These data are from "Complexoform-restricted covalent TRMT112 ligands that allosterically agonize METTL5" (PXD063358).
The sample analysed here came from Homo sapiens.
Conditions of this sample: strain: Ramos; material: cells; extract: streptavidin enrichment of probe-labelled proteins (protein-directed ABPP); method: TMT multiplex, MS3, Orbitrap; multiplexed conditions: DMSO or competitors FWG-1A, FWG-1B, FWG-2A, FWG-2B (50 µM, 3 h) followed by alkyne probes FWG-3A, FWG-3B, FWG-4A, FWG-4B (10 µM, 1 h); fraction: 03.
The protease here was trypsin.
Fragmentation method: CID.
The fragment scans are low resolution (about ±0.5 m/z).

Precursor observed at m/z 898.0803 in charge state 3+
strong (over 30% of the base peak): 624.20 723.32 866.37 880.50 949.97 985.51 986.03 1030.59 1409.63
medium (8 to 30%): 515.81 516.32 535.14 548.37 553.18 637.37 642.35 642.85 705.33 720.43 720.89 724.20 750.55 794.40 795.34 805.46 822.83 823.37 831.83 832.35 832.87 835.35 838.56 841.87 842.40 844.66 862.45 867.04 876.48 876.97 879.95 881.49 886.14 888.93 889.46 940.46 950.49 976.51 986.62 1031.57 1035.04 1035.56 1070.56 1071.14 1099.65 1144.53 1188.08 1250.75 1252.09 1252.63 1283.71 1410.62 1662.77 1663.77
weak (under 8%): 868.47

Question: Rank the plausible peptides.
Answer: (ac)-M(ox)ESM(ox)AVATDGGERPGVPAGSGLSASQR
Match confidence: 0.99
Not ruled out: -

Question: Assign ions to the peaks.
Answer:
ion	m/z
y5	548.37
y8	805.46
y9	862.45
y11	1030.59
y11(2+)	515.81
y14	1283.71
y14(2+)	642.35
y15(2+)	720.43
y18(2+)	841.87
y20(2+)	949.97
y21(2+)	985.51
y22(2+)	1035.04
y23(2+)	1070.56
y26(2+)	1252.09
y26(3+)	835.35
b4	553.18
b5	624.20
b6	723.32
b7	794.40
b13	1409.63
b16	1662.77
b16(2+)	831.83
b17(2+)	880.50
b4-H2O	535.14
b26-H2O(2+)	1250.75
b6-H2O or b13(2+)	705.33
b6+i	724.20
b7+i	795.34
y11+i	1031.57
b13+i	1410.62
b16+i	1663.77

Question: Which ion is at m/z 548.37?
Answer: The ion y5 gives the peak at m/z 548.37; it corresponds to the last 5 residues (SASQR), charge 1+.

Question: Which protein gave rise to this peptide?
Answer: Guided entry of tail-anchored proteins factor CAMLG (CAMLG, P49069), residues 1 to 27.

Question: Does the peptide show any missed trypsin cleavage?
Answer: Zero.